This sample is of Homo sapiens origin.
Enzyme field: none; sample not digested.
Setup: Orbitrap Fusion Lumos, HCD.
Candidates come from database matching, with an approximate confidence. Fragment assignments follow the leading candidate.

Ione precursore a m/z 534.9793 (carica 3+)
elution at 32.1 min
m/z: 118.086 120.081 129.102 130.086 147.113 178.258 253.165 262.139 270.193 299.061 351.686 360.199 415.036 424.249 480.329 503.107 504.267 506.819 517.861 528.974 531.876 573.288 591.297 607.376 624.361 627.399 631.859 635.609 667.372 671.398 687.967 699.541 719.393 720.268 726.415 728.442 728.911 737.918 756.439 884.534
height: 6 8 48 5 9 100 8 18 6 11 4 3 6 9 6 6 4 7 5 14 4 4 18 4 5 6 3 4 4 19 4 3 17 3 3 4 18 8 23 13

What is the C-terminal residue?
It is lysine (K).

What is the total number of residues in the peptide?
13 residues long.

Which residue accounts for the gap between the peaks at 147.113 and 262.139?
Spacing 115.026 -> aspartate (D), residue mass 115.027.

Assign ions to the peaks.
{"y_1 +K": 147.113, "y_2 +D": 262.139, "y_4 +LE": 504.267, "y_5 +S": 591.297, "y_6 +K": 719.393, "y_6^2+": 360.199, "y_7^2+ +K": 424.249, "y_11^2+": 667.372, "b_2 +LR": 270.193, "b_4 +PL": 480.329, "b_5 +F": 627.399, "b_6 +E": 756.439, "b_7 +K": 884.534, "b_8^2+ +K": 506.819, "b_11^2+ +SLE": 671.398, "b_12^2+ +D": 728.911, "y_1-H2O": 129.102, "y_1-NH3": 130.086, "y_5-H2O": 573.288, "y_6-NH3^2+": 351.686, "b_2-NH3": 253.165, "a_6": 728.442, "precursor-H2O^3+": 528.974, "imm(F)": 120.081}

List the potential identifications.
LRPLFEKKSLEDK
Estimated probability: 0.99

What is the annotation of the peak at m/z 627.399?
m/z 627.399 corresponds to b_5, i.e. the first 5 residues (LRPLF), charge 1+.

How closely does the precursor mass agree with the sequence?
Since the calculated m/z is 534.9786, the error works out to +1.2 ppm.

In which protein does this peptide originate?
Prothrombin (F2, P00734), residues 338 to 350.

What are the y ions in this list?
y1, y2, y4, y5, y6, y7 and y11.